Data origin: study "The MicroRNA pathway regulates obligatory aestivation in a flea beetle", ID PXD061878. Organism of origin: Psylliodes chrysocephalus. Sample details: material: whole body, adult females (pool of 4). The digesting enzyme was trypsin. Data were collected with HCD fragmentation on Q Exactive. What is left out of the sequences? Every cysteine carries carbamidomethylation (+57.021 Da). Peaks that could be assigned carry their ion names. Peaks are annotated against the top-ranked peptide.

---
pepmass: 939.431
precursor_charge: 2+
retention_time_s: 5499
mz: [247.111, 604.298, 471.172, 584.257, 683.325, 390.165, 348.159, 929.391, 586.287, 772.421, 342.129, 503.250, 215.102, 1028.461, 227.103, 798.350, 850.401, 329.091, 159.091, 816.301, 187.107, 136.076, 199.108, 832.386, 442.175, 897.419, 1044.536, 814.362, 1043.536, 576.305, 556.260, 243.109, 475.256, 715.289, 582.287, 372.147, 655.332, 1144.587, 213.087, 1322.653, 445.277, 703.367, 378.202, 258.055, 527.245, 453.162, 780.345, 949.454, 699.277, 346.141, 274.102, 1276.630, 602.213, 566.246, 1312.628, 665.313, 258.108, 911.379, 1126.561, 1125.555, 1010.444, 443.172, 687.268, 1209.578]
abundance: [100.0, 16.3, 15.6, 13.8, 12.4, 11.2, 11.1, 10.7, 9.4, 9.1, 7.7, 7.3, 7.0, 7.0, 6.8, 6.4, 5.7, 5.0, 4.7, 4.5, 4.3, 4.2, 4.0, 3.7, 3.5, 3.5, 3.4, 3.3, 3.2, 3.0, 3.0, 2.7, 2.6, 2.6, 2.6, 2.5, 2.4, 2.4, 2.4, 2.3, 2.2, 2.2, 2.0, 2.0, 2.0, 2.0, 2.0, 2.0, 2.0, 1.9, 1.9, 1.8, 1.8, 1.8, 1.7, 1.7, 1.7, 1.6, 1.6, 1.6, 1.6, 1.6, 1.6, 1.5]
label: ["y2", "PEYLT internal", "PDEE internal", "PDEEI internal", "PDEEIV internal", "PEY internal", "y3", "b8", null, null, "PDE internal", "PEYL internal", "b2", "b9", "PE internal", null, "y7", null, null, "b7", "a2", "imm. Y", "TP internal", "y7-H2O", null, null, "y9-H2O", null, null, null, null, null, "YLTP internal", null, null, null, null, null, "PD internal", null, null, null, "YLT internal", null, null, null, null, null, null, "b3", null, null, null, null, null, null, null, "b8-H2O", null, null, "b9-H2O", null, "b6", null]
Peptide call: DVMPDEEIVPEYLTPM
Est. probability: 99%
Share of listed intensity explained: 72%
Bonds covered: 8 of 15
Source protein: Uncharacterized protein (PSYICH_LOCUS1754, A0A9P0CJC7)
Residues: 200-215
Specificity: one end was not made by the enzyme
Order not shown by the fragments: D1-V2, P4-E6, P10-L13, P15-M16